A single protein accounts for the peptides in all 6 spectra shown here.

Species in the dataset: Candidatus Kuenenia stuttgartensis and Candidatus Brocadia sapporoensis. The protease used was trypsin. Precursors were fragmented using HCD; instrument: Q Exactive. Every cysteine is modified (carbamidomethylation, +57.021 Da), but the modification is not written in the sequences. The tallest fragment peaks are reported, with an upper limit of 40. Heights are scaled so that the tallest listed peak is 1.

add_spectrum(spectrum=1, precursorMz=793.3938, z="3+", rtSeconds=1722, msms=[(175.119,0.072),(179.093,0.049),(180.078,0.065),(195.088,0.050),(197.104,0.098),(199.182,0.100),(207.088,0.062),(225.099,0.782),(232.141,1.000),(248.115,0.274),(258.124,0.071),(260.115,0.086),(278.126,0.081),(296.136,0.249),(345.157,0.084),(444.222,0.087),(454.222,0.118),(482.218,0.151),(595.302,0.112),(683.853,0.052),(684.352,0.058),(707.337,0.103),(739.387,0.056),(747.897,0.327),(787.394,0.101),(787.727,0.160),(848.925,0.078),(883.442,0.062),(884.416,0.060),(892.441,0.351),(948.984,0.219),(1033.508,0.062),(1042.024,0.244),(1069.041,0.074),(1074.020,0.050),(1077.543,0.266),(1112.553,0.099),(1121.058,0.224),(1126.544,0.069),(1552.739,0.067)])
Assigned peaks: y1 175.119 | a2 197.104 | b2-18 207.088 | b2 225.099 | y2 232.141 | AW internal 258.124 | b3-18 278.126 | b3 296.136 | SAW internal 345.157 | y4 444.222 | a4 454.222 | b4 482.218 | b5 595.302 | y12^2+ 683.853 | y6-17 684.352 | y13-17^2+ 739.387 | y13^2+ 747.897 | prec-18^3+ 787.394 | prec-17^3+ 787.727 | y15^2+ 848.925 | y16-18^2+ 883.442 | y16^2+ 892.441 | y17^2+ 948.984 | y18-17^2+ 1033.508 | y18^2+ 1042.024 | b19^2+ 1074.020 | y19^2+ 1077.543 | y20-17^2+ 1112.553 | y20^2+ 1121.058
Assignment: HSAWISSDKTVQAHETRPDGR, very strong

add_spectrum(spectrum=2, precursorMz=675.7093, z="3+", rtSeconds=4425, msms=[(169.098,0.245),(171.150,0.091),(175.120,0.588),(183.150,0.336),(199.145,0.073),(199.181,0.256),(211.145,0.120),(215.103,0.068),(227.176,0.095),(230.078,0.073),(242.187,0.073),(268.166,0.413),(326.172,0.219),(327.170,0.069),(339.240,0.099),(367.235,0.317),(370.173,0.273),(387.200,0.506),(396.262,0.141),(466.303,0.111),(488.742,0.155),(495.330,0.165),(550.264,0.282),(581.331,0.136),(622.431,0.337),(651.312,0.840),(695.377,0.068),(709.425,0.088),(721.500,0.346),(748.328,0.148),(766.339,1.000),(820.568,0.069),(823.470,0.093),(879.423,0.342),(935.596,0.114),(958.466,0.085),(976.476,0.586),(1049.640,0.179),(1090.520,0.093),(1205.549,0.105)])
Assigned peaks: PA internal 169.098 | VV-28 internal 171.150 | y1 175.120 | PL-28 internal 183.150 | VV internal 199.145 | a2 199.181 | PL internal 211.145 | VD internal 215.103 | b2 227.176 | DN internal 230.078 | LK internal 242.187 | PAV internal 268.166 | PLD internal 326.172 | LKP internal 339.240 | PAVV internal 367.235 | y3-17 370.173 | y3 387.200 | KPAV internal 396.262 | PAVVV internal 466.303 | y8^2+ 488.742 | y4 550.264 | PAVVVD internal 581.331 | b6 622.431 | y5 651.312 | b7 721.500 | y6-18 748.328 | y6 766.339 | b8 820.568 | y7 879.423 | b9 935.596 | y8-18 958.466 | y8 976.476 | b10 1049.640 | y9 1090.520 | y10 1205.549
Assignment: LLKPAVVVDNPLDTYPDR, very strong

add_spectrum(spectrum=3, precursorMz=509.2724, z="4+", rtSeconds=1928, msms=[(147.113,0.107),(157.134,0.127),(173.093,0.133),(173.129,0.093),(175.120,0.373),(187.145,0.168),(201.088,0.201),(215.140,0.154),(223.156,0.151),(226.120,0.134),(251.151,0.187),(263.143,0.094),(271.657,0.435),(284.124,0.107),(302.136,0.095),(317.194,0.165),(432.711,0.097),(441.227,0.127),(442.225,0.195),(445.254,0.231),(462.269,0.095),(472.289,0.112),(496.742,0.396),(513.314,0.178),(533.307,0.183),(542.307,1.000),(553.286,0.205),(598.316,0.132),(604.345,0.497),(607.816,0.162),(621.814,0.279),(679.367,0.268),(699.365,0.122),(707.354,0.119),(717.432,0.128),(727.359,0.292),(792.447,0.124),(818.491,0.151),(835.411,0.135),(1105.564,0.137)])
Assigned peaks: y1 175.120 | IH-28 internal 223.156 | PQ internal 226.120 | IH internal 251.151 | y5-17^2+ 263.143 | y5^2+ 271.657 | y3 317.194 | b8^2+ 432.711 | b4 442.225 | y4 445.254 | b9^2+ 496.742 | y5 542.307 | b10^2+ 553.286 | b6 598.316 | b11^2+ 621.814 | y6 679.367 | a7 699.365 | b7 727.359 | y7 792.447 | b10 1105.564
Assignment: RMPGVGEHQIHIHPQAAR, very strong

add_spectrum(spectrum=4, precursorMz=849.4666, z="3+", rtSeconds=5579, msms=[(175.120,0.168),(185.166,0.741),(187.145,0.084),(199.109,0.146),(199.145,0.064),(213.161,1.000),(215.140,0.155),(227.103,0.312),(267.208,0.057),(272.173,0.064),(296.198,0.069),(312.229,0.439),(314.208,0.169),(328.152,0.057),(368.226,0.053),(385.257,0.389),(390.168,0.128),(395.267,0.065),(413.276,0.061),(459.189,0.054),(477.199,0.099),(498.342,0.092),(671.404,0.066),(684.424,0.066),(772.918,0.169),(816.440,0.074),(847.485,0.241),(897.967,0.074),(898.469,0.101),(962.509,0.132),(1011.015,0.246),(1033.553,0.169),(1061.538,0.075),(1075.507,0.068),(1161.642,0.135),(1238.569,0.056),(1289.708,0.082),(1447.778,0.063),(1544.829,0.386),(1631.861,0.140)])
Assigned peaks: y1 175.120 | a2 185.166 | IT-28 internal 187.145 | TP internal 199.109 | VV internal 199.145 | b2 213.161 | IT internal 215.140 | PE internal 227.103 | VIT-18 internal 296.198 | b3 312.229 | VIT internal 314.208 | TPE internal 328.152 | y3 385.257 | PEY internal 390.168 | VVIT internal 413.276 | PEYS internal 477.199 | y4 498.342 | y5 684.424 | y13^2+ 772.918 | y14^2+ 816.440 | y6 847.485 | y15^2+ 897.967 | y15^2+ isotope 898.469 | y7 962.509 | y17^2+ 1011.015 | y8 1033.553 | y18^2+ 1061.538 | y9 1161.642 | y10 1289.708 | y12 1447.778 | y13 1544.829 | y14 1631.861
Assignment: IVVITPEYSPSAQKADYWIPIR, very strong

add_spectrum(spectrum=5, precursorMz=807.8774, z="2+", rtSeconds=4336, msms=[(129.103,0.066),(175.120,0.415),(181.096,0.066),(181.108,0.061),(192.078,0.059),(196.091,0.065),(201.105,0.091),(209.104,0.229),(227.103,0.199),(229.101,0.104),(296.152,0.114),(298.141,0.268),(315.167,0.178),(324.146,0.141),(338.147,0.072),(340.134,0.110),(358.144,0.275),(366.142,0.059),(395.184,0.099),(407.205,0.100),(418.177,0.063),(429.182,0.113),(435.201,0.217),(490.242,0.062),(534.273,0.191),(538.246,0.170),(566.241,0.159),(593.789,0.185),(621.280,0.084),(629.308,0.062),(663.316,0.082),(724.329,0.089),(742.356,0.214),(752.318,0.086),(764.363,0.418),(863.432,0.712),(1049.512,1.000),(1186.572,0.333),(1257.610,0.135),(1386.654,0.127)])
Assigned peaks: y1 175.120 | AH-28 internal 181.108 | a2 201.105 | AH internal 209.104 | PE internal 227.103 | b2 229.101 | HW-28 internal 296.152 | PEA internal 298.141 | HW internal 324.146 | EAH internal 338.147 | b3-18 340.134 | b3 358.144 | AHW internal 395.184 | y3-17 418.177 | b4 429.182 | y3 435.201 | y4 534.273 | a5 538.246 | b5 566.241 | y9^2+ 593.789 | PEAHW internal 621.280 | y10^2+ 629.308 | y5 663.316 | a6 724.329 | y12^2+ 742.356 | b6 752.318 | y6 764.363 | y7 863.432 | y8 1049.512 | y9 1186.572 | y10 1257.610 | y11 1386.654
Assignment: MPEAHWVTEVMER, very strong

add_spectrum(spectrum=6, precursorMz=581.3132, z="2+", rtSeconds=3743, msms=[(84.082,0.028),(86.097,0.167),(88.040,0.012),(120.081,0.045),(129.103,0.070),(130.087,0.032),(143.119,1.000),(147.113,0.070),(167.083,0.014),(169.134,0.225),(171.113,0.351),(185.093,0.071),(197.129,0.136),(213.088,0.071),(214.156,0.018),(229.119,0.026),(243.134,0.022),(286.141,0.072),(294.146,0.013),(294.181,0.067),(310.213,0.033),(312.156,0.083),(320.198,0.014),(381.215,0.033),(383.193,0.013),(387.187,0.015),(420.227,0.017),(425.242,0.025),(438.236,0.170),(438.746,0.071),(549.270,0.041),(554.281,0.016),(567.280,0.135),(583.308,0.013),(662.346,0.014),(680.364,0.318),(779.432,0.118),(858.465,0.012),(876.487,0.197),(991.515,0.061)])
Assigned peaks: imm K-17 84.082 | imm L/I 86.097 | imm D 88.040 | imm F 120.081 | y1-18 129.103 | y1-17 130.087 | a2 143.119 | y1 147.113 | PV-28 internal 169.134 | b2 171.113 | DP-28 internal 185.093 | PV internal 197.129 | DP internal 213.088 | ID internal 229.119 | LE internal 243.134 | b3 286.141 | y2 294.181 | PVL internal 310.213 | DPV internal 312.156 | y3 381.215 | b4 383.193 | LEGS internal 387.187 | y4-18 420.227 | IDPV internal 425.242 | y4 438.236 | y8^2+ 438.746 | y5-18 549.270 | y5 567.280 | PVLEGS internal 583.308 | y6 680.364 | y7 779.432 | y8 876.487 | y9 991.515
Assignment: GIDPVLEGSFK, very strong

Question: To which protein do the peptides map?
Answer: Nitrite oxidoreductase subunit A (narG, Q1PZD8, Kuenenia stuttgartiensis).

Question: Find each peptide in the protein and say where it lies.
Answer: LLKPAVVVDNPLDTYPDR (30-47), MPEAHWVTEVMER (314-326), IVVITPEYSPSAQKADYWIPIR (330-351), GIDPVLEGSFK (457-467), RMPGVGEHQIHIHPQAAR (948-965), HSAWISSDKTVQAHETRPDGR (1020-1040).

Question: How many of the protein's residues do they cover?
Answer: They cover 9% of the protein, 103 of its 1148 residues.